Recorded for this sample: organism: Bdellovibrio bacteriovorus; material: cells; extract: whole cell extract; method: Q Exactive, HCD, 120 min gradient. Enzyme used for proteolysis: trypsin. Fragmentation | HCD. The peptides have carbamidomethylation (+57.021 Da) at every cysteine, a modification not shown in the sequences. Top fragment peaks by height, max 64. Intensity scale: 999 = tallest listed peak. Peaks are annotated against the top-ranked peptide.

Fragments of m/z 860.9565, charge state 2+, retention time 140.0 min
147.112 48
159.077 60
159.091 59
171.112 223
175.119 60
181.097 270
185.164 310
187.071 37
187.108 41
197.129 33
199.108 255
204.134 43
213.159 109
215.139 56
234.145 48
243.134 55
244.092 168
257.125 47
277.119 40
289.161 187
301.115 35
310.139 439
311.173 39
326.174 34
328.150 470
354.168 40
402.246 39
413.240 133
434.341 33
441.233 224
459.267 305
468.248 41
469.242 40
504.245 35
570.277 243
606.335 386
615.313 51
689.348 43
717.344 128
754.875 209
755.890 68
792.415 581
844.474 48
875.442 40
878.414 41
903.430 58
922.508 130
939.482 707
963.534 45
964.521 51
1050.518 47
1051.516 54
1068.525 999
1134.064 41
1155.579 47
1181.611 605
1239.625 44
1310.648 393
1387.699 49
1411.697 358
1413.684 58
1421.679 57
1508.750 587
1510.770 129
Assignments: 175.119 = y1 +R, 289.161 = y3 +GG, 402.246 = y4 +L, 459.267 = y5 +G, 606.335 = y6 +F, 792.415 = y7 +W, 939.482 = y8 +F, 1068.525 = y9 +E, 1181.611 = y10 +I, 1310.648 = y11 +E, 1411.697 = y12 +T, 1508.750 = y13 +P, 754.875 = y13^2, 213.159 = b2 +VI, 1050.518 = y9-H2O, 185.164 = a2, 171.112 = internal GL, 181.097 = internal PT-H2O, 199.108 = internal PT, 215.139 = internal EI-CO, 243.134 = internal EI, 277.119 = internal EF, 310.139 = internal PTE-H2O, 328.150 = internal PTE, 441.233 = internal IPTE, 570.277 = internal PTEIE, 717.344 = internal PTEIEF, 159.091 = immonium W, 1051.516 = y9-H2O isotope
Call: VIPTEIEFWFGLGGR, very high, 99%
Modifications: none
Formula: C83H121N19O21
Calculated mass: 1719.8984 Da
Precursor error: +0.0 ppm
Share of listed intensity explained: 81%
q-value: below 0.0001
Measured neutral mass: 1719.898 Da
Stretches of unproven order: V1-I2